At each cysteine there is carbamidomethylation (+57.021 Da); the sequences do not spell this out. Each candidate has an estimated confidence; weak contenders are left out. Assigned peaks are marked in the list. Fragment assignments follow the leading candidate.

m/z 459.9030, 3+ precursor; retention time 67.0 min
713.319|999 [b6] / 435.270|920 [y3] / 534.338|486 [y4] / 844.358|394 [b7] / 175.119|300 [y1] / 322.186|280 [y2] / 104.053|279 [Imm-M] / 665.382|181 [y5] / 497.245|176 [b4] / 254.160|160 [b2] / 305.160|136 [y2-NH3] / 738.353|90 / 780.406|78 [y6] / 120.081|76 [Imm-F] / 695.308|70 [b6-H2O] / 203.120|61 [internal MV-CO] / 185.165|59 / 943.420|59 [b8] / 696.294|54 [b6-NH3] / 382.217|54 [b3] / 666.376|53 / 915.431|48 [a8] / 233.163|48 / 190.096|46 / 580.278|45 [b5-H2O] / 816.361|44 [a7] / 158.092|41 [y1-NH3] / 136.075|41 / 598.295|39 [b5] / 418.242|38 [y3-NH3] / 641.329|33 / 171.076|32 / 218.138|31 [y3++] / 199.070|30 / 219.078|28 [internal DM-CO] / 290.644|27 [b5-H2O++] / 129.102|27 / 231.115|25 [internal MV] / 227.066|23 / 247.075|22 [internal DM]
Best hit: RPQDTDMVIFR - 0.99
Elemental formula: C59H96N18O18S | Calculated mass: 1376.6871 Da | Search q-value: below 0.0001 | Species: Bacillus atrophaeus | Neutral mass: 1376.687 Da | Order taken from the database: R1-P2

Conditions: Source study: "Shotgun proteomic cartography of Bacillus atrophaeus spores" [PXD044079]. Sample source (organism): Bacillus atrophaeus ATCC 9372. Experimental condition: strain: ATCC 9372; material: spores; extract: SDS-PAGE single band, trypsin digest. Cleavage enzyme: trypsin. Measured on Q Exactive HF.